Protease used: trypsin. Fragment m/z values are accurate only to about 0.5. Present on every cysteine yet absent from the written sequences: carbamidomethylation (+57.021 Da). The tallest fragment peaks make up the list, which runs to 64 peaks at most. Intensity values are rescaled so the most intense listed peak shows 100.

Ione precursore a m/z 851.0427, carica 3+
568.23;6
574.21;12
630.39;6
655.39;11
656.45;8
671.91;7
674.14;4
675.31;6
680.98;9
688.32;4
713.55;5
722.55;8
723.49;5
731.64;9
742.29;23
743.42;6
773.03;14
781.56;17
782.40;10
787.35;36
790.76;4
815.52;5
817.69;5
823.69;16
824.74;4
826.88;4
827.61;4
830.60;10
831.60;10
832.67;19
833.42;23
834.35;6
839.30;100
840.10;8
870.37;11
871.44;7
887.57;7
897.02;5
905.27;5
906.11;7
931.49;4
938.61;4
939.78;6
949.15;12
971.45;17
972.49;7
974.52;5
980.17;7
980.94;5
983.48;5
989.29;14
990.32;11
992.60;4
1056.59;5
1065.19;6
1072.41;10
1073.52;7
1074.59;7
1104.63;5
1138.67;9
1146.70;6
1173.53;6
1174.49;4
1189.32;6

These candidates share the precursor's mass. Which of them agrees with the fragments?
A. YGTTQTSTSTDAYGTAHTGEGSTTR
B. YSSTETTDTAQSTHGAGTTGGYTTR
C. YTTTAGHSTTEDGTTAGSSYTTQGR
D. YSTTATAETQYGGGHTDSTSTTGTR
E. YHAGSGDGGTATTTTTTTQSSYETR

YHAGSGDGGTATTTTTTTQSSYETR, labeled E. b and y ions matched to peaks: 5 for A, 7 for B, 3 for C, 4 for D and 17 for E.

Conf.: high
Annotation:
| m/z | ion |
|---|---|
| 568.23 | y4 |
| 655.39 | y5 |
| 742.29 | y6 |
| 870.37 | y7 |
| 971.45 | y8 |
| 1072.41 | y9 |
| 1173.53 | y10 |
| 949.15 | b20²⁺ |
| 1138.67 | b23²⁺ |
| 680.98 | b15-H2O²⁺ |
| 743.42 | y6 isotope |
| 871.44 | y7 isotope |
| 972.49 | y8 isotope |
| 1073.52 | y9 isotope |
| 1174.49 | y10 isotope |